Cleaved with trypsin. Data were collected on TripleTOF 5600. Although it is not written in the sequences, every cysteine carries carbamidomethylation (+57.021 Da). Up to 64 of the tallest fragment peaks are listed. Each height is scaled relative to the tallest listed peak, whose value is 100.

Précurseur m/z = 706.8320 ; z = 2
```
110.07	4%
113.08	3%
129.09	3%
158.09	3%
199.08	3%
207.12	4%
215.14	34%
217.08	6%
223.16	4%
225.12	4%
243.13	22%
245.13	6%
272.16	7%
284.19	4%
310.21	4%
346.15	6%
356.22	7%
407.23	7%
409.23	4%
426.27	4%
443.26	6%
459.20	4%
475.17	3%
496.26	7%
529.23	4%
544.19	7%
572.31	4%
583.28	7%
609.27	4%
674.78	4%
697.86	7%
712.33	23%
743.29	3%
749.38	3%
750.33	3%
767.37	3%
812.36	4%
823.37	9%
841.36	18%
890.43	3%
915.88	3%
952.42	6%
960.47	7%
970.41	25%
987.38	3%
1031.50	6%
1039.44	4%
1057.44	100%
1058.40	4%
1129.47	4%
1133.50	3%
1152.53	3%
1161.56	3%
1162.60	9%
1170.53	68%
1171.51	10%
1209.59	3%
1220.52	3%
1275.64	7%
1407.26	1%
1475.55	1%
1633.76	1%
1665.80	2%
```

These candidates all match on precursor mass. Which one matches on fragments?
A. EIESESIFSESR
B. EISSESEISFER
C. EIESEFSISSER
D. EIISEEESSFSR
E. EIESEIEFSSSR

The answer is D. Per candidate, the matched b and y ions number 3 for A, 2 for B, 3 for C, 11 for D and 5 for E.

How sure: very high
Ion assignments: y1-NH3 158.09; a2 215.14; SE internal 217.08; b2-H2O 225.12; b2 243.13; y2-NH3 245.13; b3 356.22; b4 443.26; SEEE internal 475.17; y4 496.26; y9++ 529.23; y5 583.28; y6 712.33; b7-H2O 812.36; y7-H2O 823.37; y7 841.36; y8 970.41; y9-H2O 1039.44; y9 1057.44; b10-H2O 1133.50; y10-H2O 1152.53; y10 1170.53; b11-H2O 1220.52